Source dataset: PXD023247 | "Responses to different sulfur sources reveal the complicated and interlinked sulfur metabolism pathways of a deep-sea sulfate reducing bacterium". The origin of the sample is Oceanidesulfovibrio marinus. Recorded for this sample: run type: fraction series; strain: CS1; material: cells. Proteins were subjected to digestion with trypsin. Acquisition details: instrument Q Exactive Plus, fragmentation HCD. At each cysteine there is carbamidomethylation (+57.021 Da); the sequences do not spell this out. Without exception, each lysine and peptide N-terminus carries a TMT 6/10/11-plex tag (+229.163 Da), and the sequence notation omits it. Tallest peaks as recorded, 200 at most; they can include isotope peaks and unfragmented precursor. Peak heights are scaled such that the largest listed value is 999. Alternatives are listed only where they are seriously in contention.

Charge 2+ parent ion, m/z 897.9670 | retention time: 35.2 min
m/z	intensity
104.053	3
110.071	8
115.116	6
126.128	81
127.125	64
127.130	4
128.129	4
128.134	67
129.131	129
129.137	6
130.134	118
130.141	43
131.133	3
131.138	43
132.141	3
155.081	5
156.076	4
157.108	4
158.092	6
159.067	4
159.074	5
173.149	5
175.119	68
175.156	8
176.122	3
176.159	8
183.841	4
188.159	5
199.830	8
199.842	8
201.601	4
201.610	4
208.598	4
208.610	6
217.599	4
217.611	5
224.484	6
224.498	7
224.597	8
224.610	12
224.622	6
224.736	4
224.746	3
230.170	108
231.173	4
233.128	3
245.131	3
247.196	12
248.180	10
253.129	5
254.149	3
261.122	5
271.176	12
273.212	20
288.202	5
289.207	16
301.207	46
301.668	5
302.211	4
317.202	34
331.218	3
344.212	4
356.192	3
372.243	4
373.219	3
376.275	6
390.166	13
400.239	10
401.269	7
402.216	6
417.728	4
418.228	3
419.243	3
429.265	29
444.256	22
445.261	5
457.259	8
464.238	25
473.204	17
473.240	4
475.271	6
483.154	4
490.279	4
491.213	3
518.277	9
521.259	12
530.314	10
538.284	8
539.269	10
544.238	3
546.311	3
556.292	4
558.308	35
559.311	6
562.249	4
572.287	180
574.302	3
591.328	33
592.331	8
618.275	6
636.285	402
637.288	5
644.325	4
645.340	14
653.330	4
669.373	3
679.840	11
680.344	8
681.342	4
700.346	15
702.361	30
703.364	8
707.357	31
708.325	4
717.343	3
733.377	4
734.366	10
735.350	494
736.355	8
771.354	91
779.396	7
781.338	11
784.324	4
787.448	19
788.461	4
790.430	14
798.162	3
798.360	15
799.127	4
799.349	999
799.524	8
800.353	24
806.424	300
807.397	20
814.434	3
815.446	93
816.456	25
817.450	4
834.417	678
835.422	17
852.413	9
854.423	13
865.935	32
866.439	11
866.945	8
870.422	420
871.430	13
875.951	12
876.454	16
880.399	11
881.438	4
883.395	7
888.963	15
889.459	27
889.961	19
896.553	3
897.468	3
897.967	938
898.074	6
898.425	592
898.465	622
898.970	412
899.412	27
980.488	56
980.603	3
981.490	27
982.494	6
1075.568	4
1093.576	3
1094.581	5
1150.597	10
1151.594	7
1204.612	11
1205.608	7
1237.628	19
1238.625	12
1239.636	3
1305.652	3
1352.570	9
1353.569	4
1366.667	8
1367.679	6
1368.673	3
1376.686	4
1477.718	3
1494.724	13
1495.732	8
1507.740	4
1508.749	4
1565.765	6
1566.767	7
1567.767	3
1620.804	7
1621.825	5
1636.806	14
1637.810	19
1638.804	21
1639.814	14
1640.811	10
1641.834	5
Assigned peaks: 175.119 y1, 288.202 y2, 419.243 y3, 490.279 y4, 591.328 y5, 980.488 y8, 1093.576 y9, 1150.597 y10, 1237.628 y11, 1366.667 y12, 1494.724 y13, 301.207 b1, 429.265 b2, 558.308 b3, 645.340 b4, 702.361 b5, 815.446 b6, 1075.568 b8, 1204.612 b9, 1305.652 b10, 1376.686 b11, 1507.740 b12, 1620.804 b13, 157.108 y1-H2O, 158.092 y1-NH3, 271.176 y2-NH3, 402.216 y3-NH3, 574.302 y5-NH3, 538.284 y9-H2O^2, 273.212 a1, 401.269 a2, 530.314 a3, 787.448 a6, 888.963 precursor-H2O^2, 889.459 precursor-NH3^2, 897.967 precursor^2, 104.053 imm. M, 230.170 intact tag, 126.128 tag reporter, 127.125 tag reporter, 127.130 tag reporter, 128.129 tag reporter, 128.134 tag reporter, 129.131 tag reporter, 129.137 tag reporter, 130.134 tag reporter, 130.141 tag reporter, 131.133 tag reporter, 131.138 tag reporter, 132.141 tag reporter isotope, 176.122 y1 isotope, 231.173 intact tag isotope, 302.211 b1 isotope, 559.311 b3 isotope, 592.331 y5 isotope, 703.364 b5 isotope, 816.456 b6 isotope, 889.961 precursor-NH3^2 isotope, 898.465 precursor^2 isotope, 898.970 precursor^2 2nd isotope, 981.490 y8 isotope, 982.494 y8 2nd isotope, 1151.594 y10 isotope, 1205.608 b9 isotope, 1238.625 y11 isotope, 1239.636 y11 2nd isotope, 1367.679 y12 isotope, 1368.673 y12 2nd isotope, 1495.732 y13 isotope, 1508.749 b12 isotope
Rank 1: AQESGIPYETAMIR
ID confidence: 0.90
Chemical formula: C75[13C]4H128N19[15N]O25S
Precursor mass error: +0.5 ppm
Matched intensity: 40%
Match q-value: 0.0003
Protein: Amidophosphoribosyltransferase (purF, A0A6P1ZEC1)
Residues: 298-311
Observed mass: 1793.919 Da
Peptide ends: one end was not made by the enzyme
Stretches of unproven order: P7-Y8